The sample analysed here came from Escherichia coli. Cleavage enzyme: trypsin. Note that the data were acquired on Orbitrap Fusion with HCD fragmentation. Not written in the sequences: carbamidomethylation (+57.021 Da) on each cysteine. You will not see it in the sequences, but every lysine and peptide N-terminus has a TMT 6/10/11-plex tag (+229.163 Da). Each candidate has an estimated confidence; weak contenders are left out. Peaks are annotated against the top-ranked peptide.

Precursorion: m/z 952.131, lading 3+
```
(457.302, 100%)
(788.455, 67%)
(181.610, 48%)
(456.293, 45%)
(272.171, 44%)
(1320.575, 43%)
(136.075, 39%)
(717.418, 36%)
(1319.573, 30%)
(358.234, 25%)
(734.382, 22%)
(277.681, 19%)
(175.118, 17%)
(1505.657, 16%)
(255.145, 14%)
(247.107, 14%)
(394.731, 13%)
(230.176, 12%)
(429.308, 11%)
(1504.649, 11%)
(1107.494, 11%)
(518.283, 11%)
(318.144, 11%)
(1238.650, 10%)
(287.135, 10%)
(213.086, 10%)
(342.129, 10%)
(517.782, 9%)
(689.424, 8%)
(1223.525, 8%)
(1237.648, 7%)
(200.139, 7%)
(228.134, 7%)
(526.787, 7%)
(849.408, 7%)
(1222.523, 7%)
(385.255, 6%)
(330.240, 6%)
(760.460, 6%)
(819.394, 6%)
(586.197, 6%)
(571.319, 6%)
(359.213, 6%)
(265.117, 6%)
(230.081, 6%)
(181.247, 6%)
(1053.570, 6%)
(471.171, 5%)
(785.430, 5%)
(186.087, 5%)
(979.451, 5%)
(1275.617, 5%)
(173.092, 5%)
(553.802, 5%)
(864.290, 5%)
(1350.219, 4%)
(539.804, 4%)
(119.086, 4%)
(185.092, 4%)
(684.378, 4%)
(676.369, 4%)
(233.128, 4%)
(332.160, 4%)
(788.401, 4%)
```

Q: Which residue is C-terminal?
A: Arginine, written R.

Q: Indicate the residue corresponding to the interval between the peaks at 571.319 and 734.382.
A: Peak-to-peak difference 163.063; matches tyrosine (Y), residue mass 163.063.

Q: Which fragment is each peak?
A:
136.08  Y immonium
173.09  int TA
175.12  y1
185.09  int PD-CO
186.09  int AN
200.14  int NL-CO
213.09  int PD
228.13  int NL
247.11  int YT-H2O
255.15  y2-NH3
265.12  int YT
272.17  y2
287.14  int TAN
332.16  int PYA
342.13  int PDE
385.26  y3
456.29  y4
457.30  b3
471.17  int PDEE
571.32  y5
586.20  int PDEED
717.42  b5
734.38  y6
788.46  b6
849.41  y7
1107.49  y9
1222.52  y10
1223.53  y10 13C
1237.65  b10
1238.65  b10 13C
1319.57  y11
1320.58  y11 13C
1504.65  y13
1505.66  y13 13C

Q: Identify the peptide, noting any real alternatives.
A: GAVPYAYTANLGQPDEEDYDAIPR (0.99)

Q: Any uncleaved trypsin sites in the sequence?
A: No missed cleavages.